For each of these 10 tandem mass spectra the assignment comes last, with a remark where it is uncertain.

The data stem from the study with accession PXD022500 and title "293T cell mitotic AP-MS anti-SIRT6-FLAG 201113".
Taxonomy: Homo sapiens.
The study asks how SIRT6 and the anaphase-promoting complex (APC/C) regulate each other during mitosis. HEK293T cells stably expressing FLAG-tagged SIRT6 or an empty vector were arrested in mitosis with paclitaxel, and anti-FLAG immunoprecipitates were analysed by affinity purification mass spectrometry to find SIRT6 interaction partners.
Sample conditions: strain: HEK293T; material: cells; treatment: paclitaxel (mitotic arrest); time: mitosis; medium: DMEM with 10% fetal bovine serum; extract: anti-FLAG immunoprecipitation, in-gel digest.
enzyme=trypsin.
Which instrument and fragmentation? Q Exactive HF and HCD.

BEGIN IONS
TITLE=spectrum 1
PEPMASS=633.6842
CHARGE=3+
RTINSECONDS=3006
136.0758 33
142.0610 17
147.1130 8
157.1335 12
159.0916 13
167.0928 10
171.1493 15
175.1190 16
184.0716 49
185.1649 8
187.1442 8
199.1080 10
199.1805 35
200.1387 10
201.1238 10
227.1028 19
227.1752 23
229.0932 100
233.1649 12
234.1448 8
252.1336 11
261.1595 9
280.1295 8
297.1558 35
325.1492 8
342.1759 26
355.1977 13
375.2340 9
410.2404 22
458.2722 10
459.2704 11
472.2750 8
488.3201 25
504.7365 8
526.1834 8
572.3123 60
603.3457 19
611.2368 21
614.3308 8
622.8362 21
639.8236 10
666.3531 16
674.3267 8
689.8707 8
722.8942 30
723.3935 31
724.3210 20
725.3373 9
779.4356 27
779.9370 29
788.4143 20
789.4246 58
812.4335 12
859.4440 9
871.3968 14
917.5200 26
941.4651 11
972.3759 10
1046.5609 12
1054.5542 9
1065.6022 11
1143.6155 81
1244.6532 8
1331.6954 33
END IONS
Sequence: (+57.02)-GNIIISTPEKWDILSR
Estimated confidence: favoured, 65%
Also possible: none of these (outside chance, 35%)
Observed mass: 1898.031 Da
What each peak is:
m/z 175.1190: y1
m/z 375.2340: y3
m/z 488.3201: y4
m/z 603.3457: y5
m/z 789.4246: y6
m/z 917.5200: y7
m/z 1046.5609: y8
m/z 1143.6155: y9
m/z 572.3123: y9²⁺
m/z 1244.6532: y10
m/z 622.8362: y10²⁺
m/z 1331.6954: y11
m/z 666.3531: y11²⁺
m/z 722.8942: y12²⁺
m/z 779.4356: y13²⁺
m/z 229.0932: b2
m/z 342.1759: b3
m/z 325.1492: b3-NH3
m/z 199.1080: int(TP)
m/z 199.1805: int(II-CO)
m/z 201.1238: int(IS)
m/z 227.1028: int(PE)
m/z 227.1752: int(II)
m/z 355.1977: int(PEK)
m/z 159.0916: Imm-W
m/z 723.3935: y12²⁺ M+1
m/z 779.9370: y13²⁺ M+1

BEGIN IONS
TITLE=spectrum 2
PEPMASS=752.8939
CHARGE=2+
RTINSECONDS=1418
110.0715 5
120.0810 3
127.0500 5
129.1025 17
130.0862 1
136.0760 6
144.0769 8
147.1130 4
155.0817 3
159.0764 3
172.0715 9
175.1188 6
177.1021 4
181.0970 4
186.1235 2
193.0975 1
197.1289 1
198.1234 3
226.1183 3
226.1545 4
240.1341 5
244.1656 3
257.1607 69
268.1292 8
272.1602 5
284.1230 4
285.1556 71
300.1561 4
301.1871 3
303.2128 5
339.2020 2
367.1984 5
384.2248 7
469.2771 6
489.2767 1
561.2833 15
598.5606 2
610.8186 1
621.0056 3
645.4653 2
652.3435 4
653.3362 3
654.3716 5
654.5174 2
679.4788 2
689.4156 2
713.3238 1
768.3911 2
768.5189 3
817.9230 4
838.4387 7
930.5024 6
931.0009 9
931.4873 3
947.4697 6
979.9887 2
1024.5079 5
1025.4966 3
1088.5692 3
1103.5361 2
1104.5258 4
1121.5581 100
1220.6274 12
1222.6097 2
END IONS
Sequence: (+57.02)-NLVPGESVYGEKR
Estimated confidence: favoured, 75%
Also possible: none of these (outside chance, 25%)
Observed mass: 1503.773 Da
What each peak is:
m/z 175.1188: y1
m/z 303.2128: y2
m/z 489.2767: y4
m/z 652.3435: y5
m/z 838.4387: y7
m/z 1024.5079: y9
m/z 1121.5581: y10
m/z 561.2833: y10²⁺
m/z 1220.6274: y11
m/z 610.8186: y11²⁺
m/z 172.0715: b1
m/z 285.1556: b2
m/z 384.2248: b3
m/z 1103.5361: y10-H2O
m/z 1104.5258: y10-NH3
m/z 268.1292: b2-NH3
m/z 367.1984: b3-NH3
m/z 144.0769: a1
m/z 257.1607: a2
m/z 155.0817: int(PG)
m/z 197.1289: int(VP)
m/z 284.1230: int(PGE)
m/z 136.0760: Imm-Y

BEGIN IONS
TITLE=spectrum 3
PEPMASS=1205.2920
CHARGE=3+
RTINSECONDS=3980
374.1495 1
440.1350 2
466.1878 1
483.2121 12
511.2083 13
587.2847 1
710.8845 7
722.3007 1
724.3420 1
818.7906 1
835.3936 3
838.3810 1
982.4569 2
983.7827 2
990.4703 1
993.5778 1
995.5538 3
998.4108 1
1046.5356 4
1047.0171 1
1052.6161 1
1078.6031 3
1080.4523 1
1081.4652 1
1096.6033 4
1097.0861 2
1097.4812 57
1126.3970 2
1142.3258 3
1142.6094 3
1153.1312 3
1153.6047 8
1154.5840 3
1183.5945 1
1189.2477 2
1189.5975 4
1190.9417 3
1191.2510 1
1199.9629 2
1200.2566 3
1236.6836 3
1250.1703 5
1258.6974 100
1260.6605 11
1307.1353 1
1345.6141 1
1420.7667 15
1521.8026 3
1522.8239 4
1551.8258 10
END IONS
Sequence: VC(+57.02)NHPNLFDPRPVTSPFITPGIC(+57.02)FSTASLVLR selected as M+1
Estimated confidence: probable, 90%
Modifications: carbamidomethylation on C2 and carbamidomethylation on C23 | Backbone bonds with an ion: 11 of 31 | Observed mass: 3612.854 Da (M+1 peak) | Order not shown by the fragments: V1-N3, P5-N6, P10-P12, V13-I18, P20-I22, F24-R32
What each peak is:
m/z 993.5778: y9
m/z 1153.6047: y10
m/z 1420.7667: y13
m/z 710.8845: y13²⁺
m/z 1521.8026: y14
m/z 1258.6974: y23²⁺
m/z 1551.8258: y28²⁺
m/z 374.1495: b3
m/z 511.2083: b4
m/z 722.3007: b6
m/z 835.3936: b7
m/z 982.4569: b8
m/z 1097.4812: b9
m/z 724.3420: b12²⁺
m/z 1046.5356: b18²⁺
m/z 1250.1703: y23-NH3²⁺
m/z 483.2121: b8-NH3²⁺
m/z 1080.4523: b9-NH3
m/z 587.2847: int(PNLFD)
m/z 1081.4652: b9-NH3 M+1

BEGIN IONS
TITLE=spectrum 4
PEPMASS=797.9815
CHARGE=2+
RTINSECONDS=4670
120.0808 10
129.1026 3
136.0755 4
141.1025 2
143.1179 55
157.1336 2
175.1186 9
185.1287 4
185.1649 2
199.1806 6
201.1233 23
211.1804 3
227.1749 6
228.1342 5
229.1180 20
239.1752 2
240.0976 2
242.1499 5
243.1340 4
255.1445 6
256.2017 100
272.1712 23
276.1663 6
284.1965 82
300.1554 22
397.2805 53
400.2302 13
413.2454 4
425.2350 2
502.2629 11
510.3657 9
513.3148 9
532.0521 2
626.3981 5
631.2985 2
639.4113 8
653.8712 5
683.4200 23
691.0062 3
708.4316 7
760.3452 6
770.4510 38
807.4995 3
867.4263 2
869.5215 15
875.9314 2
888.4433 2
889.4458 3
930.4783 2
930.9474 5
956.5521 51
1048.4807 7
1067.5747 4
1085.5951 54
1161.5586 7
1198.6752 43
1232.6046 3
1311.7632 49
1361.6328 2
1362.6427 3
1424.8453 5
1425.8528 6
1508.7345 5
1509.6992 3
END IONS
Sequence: (+57.02)-LLLLESVSGLLQPR
Estimated confidence: probable, 85%
Also possible: none of these (outside chance, 15%)
Modifications: carbamidomethylation on the N-terminus | Backbone bonds with an ion: 13 of 13 | Observed mass: 1593.948 Da | Order not shown by the fragments: none
What each peak is:
m/z 175.1186: y1
m/z 272.1712: y2
m/z 400.2302: y3
m/z 513.3148: y4
m/z 626.3981: y5
m/z 683.4200: y6
m/z 770.4510: y7
m/z 869.5215: y8
m/z 956.5521: y9
m/z 1085.5951: y10
m/z 1198.6752: y11
m/z 1311.7632: y12
m/z 1424.8453: y13
m/z 284.1965: b2
m/z 397.2805: b3
m/z 510.3657: b4
m/z 639.4113: b5
m/z 255.1445: y2-NH3
m/z 1067.5747: y10-H2O
m/z 708.4316: b6-H2O
m/z 807.4995: b7-H2O
m/z 143.1179: a1
m/z 256.2017: a2
m/z 199.1806: int(LL-CO)
m/z 227.1749: int(LL)
m/z 242.1499: int(LQ)
m/z 243.1340: int(LE)
m/z 1425.8528: y13 M+1

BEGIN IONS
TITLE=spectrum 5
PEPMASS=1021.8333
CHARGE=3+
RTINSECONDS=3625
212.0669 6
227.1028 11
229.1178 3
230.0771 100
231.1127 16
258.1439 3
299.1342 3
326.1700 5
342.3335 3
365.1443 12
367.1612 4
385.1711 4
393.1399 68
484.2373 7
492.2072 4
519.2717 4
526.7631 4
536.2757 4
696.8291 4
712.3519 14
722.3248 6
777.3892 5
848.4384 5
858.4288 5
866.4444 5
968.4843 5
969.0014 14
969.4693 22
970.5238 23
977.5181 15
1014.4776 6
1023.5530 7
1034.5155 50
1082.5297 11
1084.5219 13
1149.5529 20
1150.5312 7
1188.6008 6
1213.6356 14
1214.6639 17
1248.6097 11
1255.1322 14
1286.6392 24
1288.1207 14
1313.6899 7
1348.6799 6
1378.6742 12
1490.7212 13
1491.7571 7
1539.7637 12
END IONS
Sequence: DNYVPEVSALDQEIIEVDPDTK(+57.02)EM(+15.99)LK
Estimated confidence: outside chance, 25%
Also possible: DNYVPEVSALDQEIIEVDPD(+57.02)TKEM(+15.99)LK (outside chance, 10%); none of these (favoured, 65%)
Same sequence; the site is what is uncertain.
Observed mass: 3062.478 Da
What each peak is, assuming the first:
m/z 536.2757: y4
m/z 1034.5155: y8
m/z 1149.5529: y9
m/z 1248.6097: y10
m/z 1490.7212: y12
m/z 1286.6392: y22²⁺
m/z 230.0771: b2
m/z 393.1399: b3
m/z 492.2072: b4
m/z 970.5238: y8-CH4SO
m/z 858.4288: y14-NH3²⁺
m/z 212.0669: b2-H2O
m/z 365.1443: a3
m/z 227.1028: int(PE)
m/z 229.1178: int(EV)
m/z 258.1439: int(VSA)
m/z 326.1700: int(VPE)
m/z 484.2373: int(PEVSA)

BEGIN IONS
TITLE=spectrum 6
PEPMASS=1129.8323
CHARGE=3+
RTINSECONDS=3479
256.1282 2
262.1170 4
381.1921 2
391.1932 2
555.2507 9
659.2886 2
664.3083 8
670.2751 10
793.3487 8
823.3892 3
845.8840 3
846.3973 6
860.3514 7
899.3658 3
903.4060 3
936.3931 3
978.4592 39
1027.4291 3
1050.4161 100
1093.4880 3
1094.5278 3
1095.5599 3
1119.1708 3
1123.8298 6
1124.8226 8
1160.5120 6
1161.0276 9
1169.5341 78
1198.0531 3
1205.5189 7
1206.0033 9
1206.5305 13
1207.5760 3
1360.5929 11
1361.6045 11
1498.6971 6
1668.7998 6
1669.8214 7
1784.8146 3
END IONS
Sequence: GFGFVEFEDPRDADDAVYELDGKELC(+57.02)SER + a sodium ion in place of a proton (+21.982 Da) (site open)
Estimated confidence: uncertain, 40%
Also possible: none of these (uncertain, 60%)
Observed mass: 3386.475 Da
What each peak is:
m/z 391.1932: y3
m/z 664.3083: y5
m/z 793.3487: y6
m/z 978.4592: y8
m/z 1093.4880: y9
m/z 1498.6971: y12
m/z 1668.7998: y14
m/z 1169.5341: y20²⁺
m/z 262.1170: b3
m/z 659.2886: b6
m/z 1050.4161: b9
m/z 860.3514: b15²⁺
m/z 1205.5189: b21²⁺
m/z 1160.5120: y20-H2O²⁺
m/z 1161.0276: y20-NH3²⁺
m/z 936.3931: b17-H2O²⁺
m/z 1123.8298: prec-H2O³⁺
m/z 555.2507: int(PRDAD)
m/z 670.2751: int(PRDADD)

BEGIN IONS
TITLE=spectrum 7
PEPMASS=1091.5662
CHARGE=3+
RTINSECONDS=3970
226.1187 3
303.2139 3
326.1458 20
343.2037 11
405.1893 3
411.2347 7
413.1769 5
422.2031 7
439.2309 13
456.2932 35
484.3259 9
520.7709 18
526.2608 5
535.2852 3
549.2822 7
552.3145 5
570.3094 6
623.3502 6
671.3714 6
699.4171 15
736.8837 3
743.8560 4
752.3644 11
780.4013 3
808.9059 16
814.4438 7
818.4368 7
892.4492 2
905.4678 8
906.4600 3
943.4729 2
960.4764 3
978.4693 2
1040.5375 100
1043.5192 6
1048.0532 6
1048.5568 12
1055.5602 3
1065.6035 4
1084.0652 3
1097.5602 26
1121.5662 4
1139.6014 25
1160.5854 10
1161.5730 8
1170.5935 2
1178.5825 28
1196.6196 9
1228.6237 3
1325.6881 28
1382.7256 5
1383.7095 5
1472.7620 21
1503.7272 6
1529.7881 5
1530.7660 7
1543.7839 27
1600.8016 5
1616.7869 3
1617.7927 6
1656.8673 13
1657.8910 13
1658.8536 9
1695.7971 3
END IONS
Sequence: (+57.02)-ISGIKDFSWSPGGNIIAFWVPEDKDIPAR
Estimated confidence: uncertain, 40%
Also possible: ISGIK(+57.02)DFSWSPGGNIIAFWVPEDKDIPAR (outside chance, 25%); ISGIKD(+57.02)FSWSPGGNIIAFWVPEDKDIPAR (outside chance, 10%); none of these (outside chance, 25%)
Same sequence; the site is what is uncertain.
Observed mass: 3271.677 Da
What each peak is, assuming the first:
m/z 343.2037: y3
m/z 456.2932: y4
m/z 699.4171: y6
m/z 814.4438: y7
m/z 943.4729: y8
m/z 1040.5375: y9
m/z 520.7709: y9²⁺
m/z 1139.6014: y10
m/z 570.3094: y10²⁺
m/z 1325.6881: y11
m/z 1472.7620: y12
m/z 736.8837: y12²⁺
m/z 1543.7839: y13
m/z 1656.8673: y14
m/z 1048.0532: y19²⁺
m/z 671.3714: b6
m/z 818.4368: b7
m/z 905.4678: b8
m/z 1178.5825: b10
m/z 1503.7272: b14
m/z 752.3644: b14²⁺
m/z 1616.7869: b15
m/z 808.9059: b15²⁺
m/z 1160.5854: b10-H2O
m/z 1161.5730: b10-NH3
m/z 743.8560: b14-NH3²⁺
m/z 892.4492: b17-NH3²⁺
m/z 326.1458: int(PGGN)
m/z 405.1893: int(AFW)
m/z 439.2309: int(PGGNI)
m/z 552.3145: int(PGGNII)
m/z 1048.5568: y19²⁺ M+1

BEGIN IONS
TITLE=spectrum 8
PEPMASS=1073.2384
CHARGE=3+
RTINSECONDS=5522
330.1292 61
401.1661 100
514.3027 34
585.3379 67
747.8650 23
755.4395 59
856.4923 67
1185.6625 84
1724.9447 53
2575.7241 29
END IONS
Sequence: MGDHAWSFLKDFLAGGVAAAVSKTAVAPIER selected as M+2
Estimated confidence: uncertain, 60%
Also possible: none of these (uncertain, 40%)
Observed mass: 3216.693 Da (M+2 peak)
What each peak is:
m/z 514.3027: y4
m/z 585.3379: y5
m/z 755.4395: y7
m/z 856.4923: y8

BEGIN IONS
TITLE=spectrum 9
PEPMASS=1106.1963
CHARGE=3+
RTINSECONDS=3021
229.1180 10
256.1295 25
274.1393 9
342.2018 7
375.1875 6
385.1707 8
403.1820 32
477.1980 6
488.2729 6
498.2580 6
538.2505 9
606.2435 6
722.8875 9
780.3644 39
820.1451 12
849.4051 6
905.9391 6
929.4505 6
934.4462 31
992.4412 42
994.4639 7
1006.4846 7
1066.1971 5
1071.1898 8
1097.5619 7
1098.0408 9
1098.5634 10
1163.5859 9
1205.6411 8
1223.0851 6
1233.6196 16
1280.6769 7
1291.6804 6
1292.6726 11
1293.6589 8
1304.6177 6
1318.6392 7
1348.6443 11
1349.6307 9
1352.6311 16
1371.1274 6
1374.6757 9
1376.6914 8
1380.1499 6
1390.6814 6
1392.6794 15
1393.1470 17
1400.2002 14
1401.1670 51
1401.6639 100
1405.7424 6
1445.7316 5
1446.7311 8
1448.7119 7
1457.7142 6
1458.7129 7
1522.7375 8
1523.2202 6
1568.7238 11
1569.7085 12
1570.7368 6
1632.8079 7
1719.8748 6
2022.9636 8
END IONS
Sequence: none found
Observed mass: 3315.567 Da

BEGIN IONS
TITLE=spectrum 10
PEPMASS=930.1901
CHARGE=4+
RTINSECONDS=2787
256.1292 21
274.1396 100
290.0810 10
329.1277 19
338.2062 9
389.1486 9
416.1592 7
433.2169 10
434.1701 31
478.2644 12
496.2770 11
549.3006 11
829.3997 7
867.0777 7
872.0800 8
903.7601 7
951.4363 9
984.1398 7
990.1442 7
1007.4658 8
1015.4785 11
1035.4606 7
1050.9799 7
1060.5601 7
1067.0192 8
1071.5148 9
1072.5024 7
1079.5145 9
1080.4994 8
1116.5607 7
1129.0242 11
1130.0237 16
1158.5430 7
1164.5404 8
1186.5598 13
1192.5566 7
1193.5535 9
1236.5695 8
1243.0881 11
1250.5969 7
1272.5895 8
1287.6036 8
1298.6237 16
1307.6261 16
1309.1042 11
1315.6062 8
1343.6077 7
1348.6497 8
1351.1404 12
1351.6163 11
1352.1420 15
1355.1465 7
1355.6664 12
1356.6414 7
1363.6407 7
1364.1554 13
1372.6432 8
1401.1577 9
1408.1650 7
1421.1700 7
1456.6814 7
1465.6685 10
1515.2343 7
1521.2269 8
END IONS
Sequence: no confident match
Observed mass: 3716.731 Da